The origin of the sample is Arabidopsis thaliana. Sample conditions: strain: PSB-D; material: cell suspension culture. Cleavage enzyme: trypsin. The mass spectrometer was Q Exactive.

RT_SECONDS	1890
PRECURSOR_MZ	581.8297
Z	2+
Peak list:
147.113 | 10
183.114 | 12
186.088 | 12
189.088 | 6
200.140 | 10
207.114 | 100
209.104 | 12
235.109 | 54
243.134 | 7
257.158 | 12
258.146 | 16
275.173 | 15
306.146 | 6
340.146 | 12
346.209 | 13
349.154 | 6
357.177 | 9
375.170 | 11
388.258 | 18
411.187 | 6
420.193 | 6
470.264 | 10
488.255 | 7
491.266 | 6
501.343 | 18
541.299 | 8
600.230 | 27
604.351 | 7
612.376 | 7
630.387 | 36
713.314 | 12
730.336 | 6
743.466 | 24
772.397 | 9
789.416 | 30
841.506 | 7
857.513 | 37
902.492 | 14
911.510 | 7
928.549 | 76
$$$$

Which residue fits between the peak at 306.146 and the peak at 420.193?
The step is 114.047; asparagine (N) has residue mass 114.043 and matches it.

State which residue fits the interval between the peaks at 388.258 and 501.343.
The distance between the peaks is 113.085, which fits the residue mass of leucine or isoleucine (L/I), 113.084.

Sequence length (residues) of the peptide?
Length: 10 residues.

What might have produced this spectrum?
AYANIELLQK
Probability: 0.90
Alternative assignments: none

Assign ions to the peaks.
147.113 (y_1+), 275.173 (y_2+), 388.258 (y_3+), 501.343 (y_4+), 630.387 (y_5+), 743.466 (y_6+), 857.513 (y_7+), 928.549 (y_8+), 235.109 (b_2+), 306.146 (b_3+), 420.193 (b_4+), 258.146 (y_2-NH3+), 612.376 (y_5-H2O+), 207.114 (a_2+), 186.088 (AN internal), 243.134 (IE internal), 349.154 (YAN internal), 357.177 (NIE internal), 470.264 (NIEL internal)

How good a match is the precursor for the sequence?
Computed m/z 581.8270, giving +4.7 ppm error.

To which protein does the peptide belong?
Acetyl-CoA carboxylase 2 (ACC2, F4I1L3), residues 2174 to 2183; the same sequence is also encoded elsewhere (other genes: 4).

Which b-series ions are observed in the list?
b2, b3 and b4.

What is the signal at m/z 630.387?
Peak m/z 630.387 -> y_5+: the last 5 residues (ELLQK), charge 1+.